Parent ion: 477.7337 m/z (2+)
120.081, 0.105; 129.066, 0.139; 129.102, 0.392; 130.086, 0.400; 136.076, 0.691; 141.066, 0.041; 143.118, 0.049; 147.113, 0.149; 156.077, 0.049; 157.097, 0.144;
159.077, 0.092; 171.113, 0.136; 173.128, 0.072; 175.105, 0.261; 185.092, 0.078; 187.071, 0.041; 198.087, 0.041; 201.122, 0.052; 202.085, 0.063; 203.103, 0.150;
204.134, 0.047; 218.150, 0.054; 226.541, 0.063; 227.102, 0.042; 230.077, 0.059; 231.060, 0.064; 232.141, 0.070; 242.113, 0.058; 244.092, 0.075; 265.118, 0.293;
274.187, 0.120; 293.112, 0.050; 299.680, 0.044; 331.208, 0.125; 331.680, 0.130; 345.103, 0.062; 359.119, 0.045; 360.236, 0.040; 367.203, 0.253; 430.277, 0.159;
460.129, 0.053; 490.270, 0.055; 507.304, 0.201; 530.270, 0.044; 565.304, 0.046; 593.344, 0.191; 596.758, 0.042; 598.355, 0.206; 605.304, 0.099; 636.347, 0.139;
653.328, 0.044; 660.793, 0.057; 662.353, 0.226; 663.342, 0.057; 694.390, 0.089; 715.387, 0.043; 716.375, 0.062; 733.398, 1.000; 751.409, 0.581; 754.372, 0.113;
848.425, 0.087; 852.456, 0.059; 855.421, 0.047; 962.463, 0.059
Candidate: YEPGM[+15.9949]TLK (90%)
PTMs: oxidation on M5
Formula: C42H67N9O14S
Theoretical neutral mass: 953.4528 Da
Precursor error: +0.0 ppm
Explained intensity: 31%
Backbone bonds with an ion: 3 of 7
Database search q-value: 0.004
From protein: Periplasmic protein involved in polysaccharide export (Ferpe_0100, H9U9R9)
Location: 194-201
Observed mass: 953.453 Da
Residues the ladder does not order: Y1-E2, G4-L7
What each peak is: 129.102: y1-H2O; 130.086: y1-NH3; 136.076: imm. Y; 147.113: y1; 265.118: a2; 293.112: b2; 299.680: y6-CH4SO²⁺; 331.680: y6²⁺; 490.270: y4-H2O; 565.304: y5; 598.355: y6-CH4SO; 662.353: y6
Probably mixed in: IGADDNDPEFRGK (3+, m/z 478.56): 171.113: b2; 204.134: y2; 360.236: y3; 507.304: y4; 636.347: y5; 733.398: y6; 848.425: y7; 962.463: y8

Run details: Sample: Fervidobacterium pennivorans DSM 9078. Experimental condition: strain: DSM 9078; genome: CP003260. Digest: trypsin. Which instrument? Orbitrap Exploris 480.